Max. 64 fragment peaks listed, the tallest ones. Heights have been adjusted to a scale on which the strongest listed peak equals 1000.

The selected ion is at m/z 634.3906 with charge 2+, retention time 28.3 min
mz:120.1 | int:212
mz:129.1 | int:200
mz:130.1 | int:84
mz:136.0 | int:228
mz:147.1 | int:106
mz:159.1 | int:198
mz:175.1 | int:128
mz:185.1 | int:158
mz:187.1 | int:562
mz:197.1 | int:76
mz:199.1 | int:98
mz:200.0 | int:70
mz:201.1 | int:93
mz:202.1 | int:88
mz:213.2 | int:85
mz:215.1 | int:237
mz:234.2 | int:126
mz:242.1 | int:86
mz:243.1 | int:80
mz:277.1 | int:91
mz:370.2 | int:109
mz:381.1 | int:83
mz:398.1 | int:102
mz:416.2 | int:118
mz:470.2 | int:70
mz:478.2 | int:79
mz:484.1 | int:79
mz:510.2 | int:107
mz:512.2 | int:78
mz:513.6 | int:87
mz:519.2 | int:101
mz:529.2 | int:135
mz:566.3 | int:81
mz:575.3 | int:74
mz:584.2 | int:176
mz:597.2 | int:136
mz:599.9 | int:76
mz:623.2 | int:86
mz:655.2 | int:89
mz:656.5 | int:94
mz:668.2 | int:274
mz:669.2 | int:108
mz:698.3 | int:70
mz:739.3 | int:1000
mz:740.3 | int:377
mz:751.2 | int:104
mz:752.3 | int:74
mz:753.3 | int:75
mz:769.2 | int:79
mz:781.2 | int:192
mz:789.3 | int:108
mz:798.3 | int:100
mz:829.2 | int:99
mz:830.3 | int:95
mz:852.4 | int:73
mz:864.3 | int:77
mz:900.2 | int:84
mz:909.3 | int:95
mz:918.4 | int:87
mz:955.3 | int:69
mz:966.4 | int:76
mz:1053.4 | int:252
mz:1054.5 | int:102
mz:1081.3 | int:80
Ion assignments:
y1 175.1
a2 187.1
b2-H2O 197.1
b2 215.1
y6(2+) 370.2
b4-H2O or y3-H2O 398.1
b4 or y3 416.2
y4 or b5 529.2
y6 or b7 739.3
b8 852.4
y8 966.4
y9 1053.4
y9 isotope 1054.5
Candidate: TLSNIPLLQIR
Estimated probability: 99%
Also possible: none
Theoretical neutral mass: 1266.7660 Da
Intensity explained: 34%
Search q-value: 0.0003
Protein match: Ubiquitin-fold modifier-conjugating enzyme 1 (Ufc1, Q7K1Z5)
Protein positions: 9-19
Taxon: Drosophila melanogaster
Observed mass: 1266.767 Da

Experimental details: The study's record names Drosophila melanogaster and Homo sapiens. Sample conditions: strain: S2. enzyme=trypsin. What were the spectra measured on? Orbitrap Fusion. The fragment scans are low resolution (about ±0.5 m/z).